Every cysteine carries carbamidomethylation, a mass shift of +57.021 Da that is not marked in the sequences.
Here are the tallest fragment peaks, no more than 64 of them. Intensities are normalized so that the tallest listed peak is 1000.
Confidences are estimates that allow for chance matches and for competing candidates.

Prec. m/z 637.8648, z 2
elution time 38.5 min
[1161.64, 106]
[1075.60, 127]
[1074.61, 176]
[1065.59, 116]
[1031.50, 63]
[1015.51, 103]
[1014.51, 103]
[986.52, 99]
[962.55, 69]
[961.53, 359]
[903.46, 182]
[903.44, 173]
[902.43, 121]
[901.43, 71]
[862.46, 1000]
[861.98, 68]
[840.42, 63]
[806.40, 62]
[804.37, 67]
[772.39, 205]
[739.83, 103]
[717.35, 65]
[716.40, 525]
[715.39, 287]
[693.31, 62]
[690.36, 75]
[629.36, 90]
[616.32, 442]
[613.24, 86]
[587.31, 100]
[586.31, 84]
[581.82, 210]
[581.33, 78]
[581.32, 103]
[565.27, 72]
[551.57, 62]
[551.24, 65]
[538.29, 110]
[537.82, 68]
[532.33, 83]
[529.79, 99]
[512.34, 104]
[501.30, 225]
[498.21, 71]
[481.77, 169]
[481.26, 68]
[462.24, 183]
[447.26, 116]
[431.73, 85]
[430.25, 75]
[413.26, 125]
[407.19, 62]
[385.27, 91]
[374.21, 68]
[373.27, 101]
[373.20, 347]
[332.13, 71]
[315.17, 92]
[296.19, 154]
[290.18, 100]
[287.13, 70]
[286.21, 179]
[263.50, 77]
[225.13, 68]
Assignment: LSLVFVDKPEK [secure]
Mods: none; Formula: C60H99N13O17; Precursor mass error: -10.3 ppm; Explained intensity: 41%; Cleavages seen: 8 of 10; Observed mass: 1273.715 Da; Cleavage: one end was not made by the enzyme; Order taken from the database: P9-K11
Peak assignments: 286.21 a3, 373.20 y3, 431.73 y7^2, 447.26 int SLVF, 481.26 y8^2, 501.30 y4, 537.82 y9^2, 581.33 y10^2, 616.32 y5, 629.36 precursor-NH3^2, 715.39 y6, 862.46 y7, 961.53 y8, 1074.61 y9, 1161.64 y10

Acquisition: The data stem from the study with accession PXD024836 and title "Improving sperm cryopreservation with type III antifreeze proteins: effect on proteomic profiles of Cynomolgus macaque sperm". Enzyme used for proteolysis: trypsin. Instrument of acquisition: timsTOF Pro.